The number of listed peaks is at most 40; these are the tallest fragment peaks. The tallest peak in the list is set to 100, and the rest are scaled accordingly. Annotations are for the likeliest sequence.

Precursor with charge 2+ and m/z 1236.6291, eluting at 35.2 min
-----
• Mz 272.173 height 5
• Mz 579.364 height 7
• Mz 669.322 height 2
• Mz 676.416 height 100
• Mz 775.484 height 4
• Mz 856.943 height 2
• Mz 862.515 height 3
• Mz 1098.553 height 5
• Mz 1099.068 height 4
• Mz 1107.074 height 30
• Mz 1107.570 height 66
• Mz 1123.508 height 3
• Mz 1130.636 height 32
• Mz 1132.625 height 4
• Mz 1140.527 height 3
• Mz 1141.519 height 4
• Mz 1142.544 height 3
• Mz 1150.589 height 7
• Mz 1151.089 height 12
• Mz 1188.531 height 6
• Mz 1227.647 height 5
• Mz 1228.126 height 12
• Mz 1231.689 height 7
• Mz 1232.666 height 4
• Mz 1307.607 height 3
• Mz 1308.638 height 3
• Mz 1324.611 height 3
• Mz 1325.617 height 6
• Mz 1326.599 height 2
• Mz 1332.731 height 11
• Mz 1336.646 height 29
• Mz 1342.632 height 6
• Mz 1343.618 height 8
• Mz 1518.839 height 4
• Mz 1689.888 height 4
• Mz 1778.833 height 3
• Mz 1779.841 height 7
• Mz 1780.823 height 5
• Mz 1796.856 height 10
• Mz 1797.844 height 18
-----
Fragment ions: y2 272.173, y5 579.364, y6 676.416, y7 775.484, y8 862.515, y11 1130.636, y12 1231.689, y13 1332.731, y15 1518.839, y17 1689.888, y23^2+ 1107.074, y24^2+ 1150.589, b8 669.322, b13 1140.527, b15 1342.632, b20 1796.856, y23-NH3^2+ 1098.553, b13-NH3 1123.508, b15-H2O 1324.611, b20-H2O 1778.833, parent-NH3^2+ 1228.126, y23^2+ isotope 1107.570, y24^2+ isotope 1151.089
Best candidate: ATSPPAGSNGNSVTTPGNSVPPPLPR
Reliability: 0.99
Precursor neutral mass: 2471.244 Da
Order not shown by the fragments: A1-T2, P4-S8, G10-N11, S12-V13, P16-N18, P22-L24, P25-R26

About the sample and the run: The analysed material came from Homo sapiens. These are HCD spectra.